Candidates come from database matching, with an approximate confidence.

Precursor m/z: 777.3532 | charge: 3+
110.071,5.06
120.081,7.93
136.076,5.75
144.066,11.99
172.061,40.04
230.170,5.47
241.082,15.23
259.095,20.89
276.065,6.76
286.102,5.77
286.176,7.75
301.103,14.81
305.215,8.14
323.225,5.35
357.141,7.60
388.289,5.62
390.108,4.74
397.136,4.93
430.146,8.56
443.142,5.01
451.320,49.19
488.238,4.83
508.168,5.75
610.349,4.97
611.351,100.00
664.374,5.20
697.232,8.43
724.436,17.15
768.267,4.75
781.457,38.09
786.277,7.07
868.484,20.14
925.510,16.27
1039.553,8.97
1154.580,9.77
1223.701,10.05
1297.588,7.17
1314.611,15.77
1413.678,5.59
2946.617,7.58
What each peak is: {"y1 +K[TMTpro]": 451.320, "y2 +C[Carbamidomethyl]": 611.351, "y3 +L": 724.436, "y4 +G": 781.457, "y5 +S": 868.484, "y6 +G": 925.510, "y7 +N": 1039.553, "y8 +D": 1154.580, "y9 +C[Carbamidomethyl]": 1314.611, "y10 +V": 1413.678, "b1 +[Acetyl]-E": 172.061, "b2 +E": 301.103, "b3 +E": 430.146, "y9-NH3": 1297.588, "b7-H2O": 786.277, "a1": 144.066, "int EE-H2O": 241.082, "int EE": 259.095, "int C[Carbamidomethyl]D": 276.065, "int TAL": 286.176, "int C[Carbamidomethyl]DN": 390.108, "cleaved tag": 305.215}
Candidates:
* [Acetyl]-EEEDSTALVC[Carbamidomethyl]DNGSGLC[Carbamidomethyl]K[TMTpro] [very strong, 99%]
PTMs: acetylation on the N-terminus, carbamidomethylation on C10, carbamidomethylation on C17 and a TMTpro tag on K18; Calculated monoisotopic mass: 2329.0374 Da; Precursor mass error: +0.1 ppm; Intensity explained: 80%; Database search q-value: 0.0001; Neutral mass: 2329.038 Da; Order not shown by the fragments: D4-L8

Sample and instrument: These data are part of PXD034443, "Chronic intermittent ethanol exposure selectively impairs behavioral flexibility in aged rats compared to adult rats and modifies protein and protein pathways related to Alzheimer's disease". Species: Rattus norvegicus. The sample: material: hippocampus; time: aged (70 weeks old at start); tmt mix: ethanol gavage and water gavage rats; fraction: 3. Protein digestion was performed with trypsin. The instrument used was Q Exactive HF.